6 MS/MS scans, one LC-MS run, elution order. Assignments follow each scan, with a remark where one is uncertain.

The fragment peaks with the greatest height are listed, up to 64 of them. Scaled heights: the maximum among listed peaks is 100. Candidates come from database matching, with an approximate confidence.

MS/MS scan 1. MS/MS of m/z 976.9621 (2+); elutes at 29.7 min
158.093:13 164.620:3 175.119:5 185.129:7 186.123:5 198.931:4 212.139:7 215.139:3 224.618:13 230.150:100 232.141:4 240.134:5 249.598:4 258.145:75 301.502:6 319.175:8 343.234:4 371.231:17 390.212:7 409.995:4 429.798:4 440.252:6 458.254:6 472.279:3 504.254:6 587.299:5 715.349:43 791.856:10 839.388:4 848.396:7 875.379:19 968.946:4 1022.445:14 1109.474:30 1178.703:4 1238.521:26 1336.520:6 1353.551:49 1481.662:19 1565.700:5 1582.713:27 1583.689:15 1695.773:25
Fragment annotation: y1+ +R = 175.119; y2+ +G = 232.141; y3+ +S = 319.175; y4+ +A = 390.212; y5+ +N = 504.254; y7+ +PN = 715.349; y8+ +C[Carbamidomethyl] = 875.379; y9+ +F = 1022.445; y10+ +S = 1109.474; y11+ +E = 1238.521; y12+ +D = 1353.551; y13+ +K = 1481.662; y14+ +T = 1582.713; y14++ = 791.856; y15+ +L = 1695.773; y15++ = 848.396; b2+ +[Carbamidomethyl]-TV = 258.145; b3+ +L = 371.231; b4+ +T = 472.279; y1-NH3+ = 158.093; y12-NH3+ = 1336.520; y15-H2O++ = 839.388; b2-H2O+ = 240.134; a2+ = 230.150; a3+ = 343.234; internal LT = 215.139
Shortlist:
- [Carbamidomethyl]-TVLTKDESFC[Carbamidomethyl]PNNASGR [favoured]

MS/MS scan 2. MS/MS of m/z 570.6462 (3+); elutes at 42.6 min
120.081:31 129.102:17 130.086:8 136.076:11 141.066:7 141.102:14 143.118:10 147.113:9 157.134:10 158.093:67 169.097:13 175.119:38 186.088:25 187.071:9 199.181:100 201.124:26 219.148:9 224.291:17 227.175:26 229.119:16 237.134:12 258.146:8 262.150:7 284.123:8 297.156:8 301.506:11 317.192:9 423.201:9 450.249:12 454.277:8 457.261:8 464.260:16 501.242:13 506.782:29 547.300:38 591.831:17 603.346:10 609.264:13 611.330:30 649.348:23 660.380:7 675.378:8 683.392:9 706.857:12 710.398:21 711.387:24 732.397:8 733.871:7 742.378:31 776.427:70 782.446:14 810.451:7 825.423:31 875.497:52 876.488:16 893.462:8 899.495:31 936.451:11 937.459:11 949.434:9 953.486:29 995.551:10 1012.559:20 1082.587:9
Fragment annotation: y1+ +R = 175.119; y2+ +S = 262.150; y6+ = 675.378; y7+ +T = 776.427; y8+ +V = 875.497; y9+ +H = 1012.559; y9++ = 506.782; y11++ +GL = 591.831; y12++ +N[Deamidated] = 649.348; y13++ +D = 706.857; y14++ +A = 742.378; b2+ +LL = 227.175; y1-NH3+ = 158.093; y14-NH3++ = 733.871; a2+ = 199.181; internal AD = 187.071; internal VT = 201.124; internal HV = 237.134; internal N[Deamidated]GLH = 423.201
Shortlist:
- LLADN[Deamidated]GLHVTQATLSR [secure]
PTMs: deamidation on N5; Mass error: +3.5 ppm

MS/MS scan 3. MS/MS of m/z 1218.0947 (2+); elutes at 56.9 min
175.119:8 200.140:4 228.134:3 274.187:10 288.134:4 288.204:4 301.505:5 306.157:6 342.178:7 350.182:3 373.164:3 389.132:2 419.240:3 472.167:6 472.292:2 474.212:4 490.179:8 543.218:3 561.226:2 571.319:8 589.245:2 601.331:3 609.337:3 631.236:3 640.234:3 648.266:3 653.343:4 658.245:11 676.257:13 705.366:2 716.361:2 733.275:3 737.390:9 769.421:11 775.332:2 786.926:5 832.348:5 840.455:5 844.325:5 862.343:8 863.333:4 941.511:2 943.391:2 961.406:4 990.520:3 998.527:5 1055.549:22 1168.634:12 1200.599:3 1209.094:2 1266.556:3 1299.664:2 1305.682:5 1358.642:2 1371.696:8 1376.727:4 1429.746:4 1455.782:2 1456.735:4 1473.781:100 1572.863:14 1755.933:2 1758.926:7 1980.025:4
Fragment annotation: y1+ +R = 175.119; y2+ +V = 274.187; y5+ +PAE = 571.319; y7+ +PT = 769.421; y8+ +A = 840.455; y9+ +T = 941.511; y10+ +G = 998.527; y11+ +G = 1055.549; y12+ +L = 1168.634; y13+ +H = 1305.682; y13++ = 653.343; y14+ +A = 1376.727; y15+ +P = 1473.781; y15++ = 737.390; y16+ +V = 1572.863; y16++ = 786.926; y17+ +W = 1758.926; b4+ = 389.132; b5+ +T = 490.179; b6+ +W = 676.257; b7+ +W = 862.343; b8+ +V = 961.406; b11+ +PAH = 1266.556; y15-H2O+ = 1455.782; b5-H2O+ = 472.167; b6-H2O+ = 658.245; b7-H2O+ = 844.325; b8-H2O+ = 943.391; a6+ = 648.266; internal LGG = 228.134; internal TW = 288.134; internal PAH = 306.157; internal WW = 373.164; internal PAHL = 419.240; internal TWW = 474.212; internal DTWW = 589.245
Shortlist:
- DASDTWWVPAHLGGTAPTPAEVR at M+1 [secure]
PTMs: none

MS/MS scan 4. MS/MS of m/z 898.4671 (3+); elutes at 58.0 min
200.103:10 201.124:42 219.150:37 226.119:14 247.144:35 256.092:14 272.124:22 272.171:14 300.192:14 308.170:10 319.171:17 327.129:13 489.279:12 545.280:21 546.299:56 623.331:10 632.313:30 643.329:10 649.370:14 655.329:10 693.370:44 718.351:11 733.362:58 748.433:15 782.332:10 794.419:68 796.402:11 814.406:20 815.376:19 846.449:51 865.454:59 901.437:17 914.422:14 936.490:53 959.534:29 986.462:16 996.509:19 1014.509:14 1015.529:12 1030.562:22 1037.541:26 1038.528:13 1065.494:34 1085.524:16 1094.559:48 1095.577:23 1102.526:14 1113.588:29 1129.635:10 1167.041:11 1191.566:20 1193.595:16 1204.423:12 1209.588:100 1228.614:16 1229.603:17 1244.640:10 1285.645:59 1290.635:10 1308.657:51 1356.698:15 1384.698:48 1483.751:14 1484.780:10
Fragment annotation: y3+ +SGR = 319.171; y5+ +GL = 489.279; y6+ +G = 546.299; y7+ +F = 693.370; y8+ +T = 794.419; y9+ +A = 865.454; y10+ +A = 936.490; y11+ +T = 1037.541; y12+ +G = 1094.559; y13+ +N[Deamidated] = 1209.588; y14+ +V = 1308.657; b2+ +SL = 201.124; b3+ +V = 300.192; b7+ = 814.406; b8+ +S = 901.437; b9+ +L = 1014.509; b10+ +V = 1113.588; b11+ +D = 1228.614; b12+ +G = 1285.645; b12++ = 643.329; b13+ +V = 1384.698; y13-H2O+ = 1191.566; y14-H2O+ = 1290.635; b7-H2O+ = 796.402; b9-H2O+ = 996.509; b10-H2O+ = 1095.577; internal VDG = 272.124
Shortlist:
- SLVYVDHSLVDGVVN[Deamidated]GTAATFGGLSGR at M+1 [probable]
PTMs: deamidation on N15; From protein: NADH-quinone oxidoreductase subunit L (nuoL, A0ABY6ICP7); Position in protein: 588-614; Protein's organism: Streptomyces peucetius

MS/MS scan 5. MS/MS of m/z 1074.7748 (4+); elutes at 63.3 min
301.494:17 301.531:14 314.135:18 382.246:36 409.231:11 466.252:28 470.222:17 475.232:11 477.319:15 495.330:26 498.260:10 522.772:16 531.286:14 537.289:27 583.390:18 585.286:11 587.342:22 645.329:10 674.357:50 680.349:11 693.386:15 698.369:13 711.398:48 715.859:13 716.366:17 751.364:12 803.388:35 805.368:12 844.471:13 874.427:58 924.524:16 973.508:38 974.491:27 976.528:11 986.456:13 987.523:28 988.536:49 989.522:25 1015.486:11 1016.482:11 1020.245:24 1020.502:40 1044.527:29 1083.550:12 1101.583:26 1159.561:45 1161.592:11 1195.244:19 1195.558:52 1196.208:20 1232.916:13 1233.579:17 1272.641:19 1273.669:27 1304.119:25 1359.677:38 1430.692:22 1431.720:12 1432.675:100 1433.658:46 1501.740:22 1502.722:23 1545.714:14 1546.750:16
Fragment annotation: y3+ +PHR = 409.231; y4+ +G = 466.252; y5+ +A = 537.289; y6+ +H = 674.357; y7+ +E = 803.388; y8+ +A = 874.427; y9+ +V = 973.508; y10+ +A = 1044.527; y10++ = 522.772; y11+ +D = 1159.561; y12+ +L = 1272.641; y13+ +S = 1359.677; y13++ = 680.349; y14+ +A = 1430.692; y14++ = 715.859; y15+ +A = 1501.740; y33+++ = 1195.244; y34+++ +L = 1232.916; b3+ +TDP = 314.135; b5+ +VG = 470.222; b7+ +KL = 711.398; b24++ = 1304.119; b26++ +WA = 1432.675; y19-NH3++ = 986.456; b7-H2O+ = 693.386; b22-NH3++ = 1195.558; b28-H2O++ = 1502.722; internal PVGK = 382.246; internal PVGKL = 495.330; y14++ M+1 = 716.366
Shortlist:
- TDPVGKLPSELDQLPDRDAEETAEWAASLDAVAEHAGPHR at M+2 [probable]
PTMs: none; From protein: Pyruvate dehydrogenase E1 component (aceE, A0ABY6I4F2); Position in protein: 2-41; Protein's organism: Streptomyces peucetius

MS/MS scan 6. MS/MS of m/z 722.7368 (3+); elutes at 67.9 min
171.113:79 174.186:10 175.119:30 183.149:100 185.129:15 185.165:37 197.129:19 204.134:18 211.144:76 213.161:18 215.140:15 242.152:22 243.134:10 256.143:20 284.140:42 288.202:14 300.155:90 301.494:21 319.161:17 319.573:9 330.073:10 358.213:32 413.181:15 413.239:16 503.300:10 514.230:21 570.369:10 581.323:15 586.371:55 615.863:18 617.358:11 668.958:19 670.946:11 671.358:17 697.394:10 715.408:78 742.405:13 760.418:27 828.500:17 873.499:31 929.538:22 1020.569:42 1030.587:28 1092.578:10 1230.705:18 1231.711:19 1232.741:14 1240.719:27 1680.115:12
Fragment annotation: y1+ +R = 175.119; y2+ +L = 288.202; y5+ +GQI = 586.371; y6+ +E = 715.408; y6++ = 358.213; y7+ +I = 828.500; y8+ +T = 929.538; y9+ +T = 1030.587; y11+ +PI = 1240.719; b2+ +GL = 171.113; b3+ +E = 300.155; b4+ +I = 413.239; y6-H2O+ = 697.394; internal PWE = 413.181; internal PWET = 514.230
Shortlist:
- GLEIPWETPITTIEGQILR [uncertain]
- GLEIPWETPITTIEGQLLR [uncertain]
The I/L forms fit the peaks equally well.

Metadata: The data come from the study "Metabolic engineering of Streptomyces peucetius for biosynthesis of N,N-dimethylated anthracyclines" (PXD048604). This one is from Streptomyces peucetius subsp. caesius. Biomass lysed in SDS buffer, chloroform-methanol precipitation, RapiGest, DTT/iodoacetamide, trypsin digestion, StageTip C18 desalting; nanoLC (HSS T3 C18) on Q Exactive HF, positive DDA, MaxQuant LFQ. The proteins had been digested by trypsin. The fragmentation method was HCD, and the measurements were made on Q Exactive HF.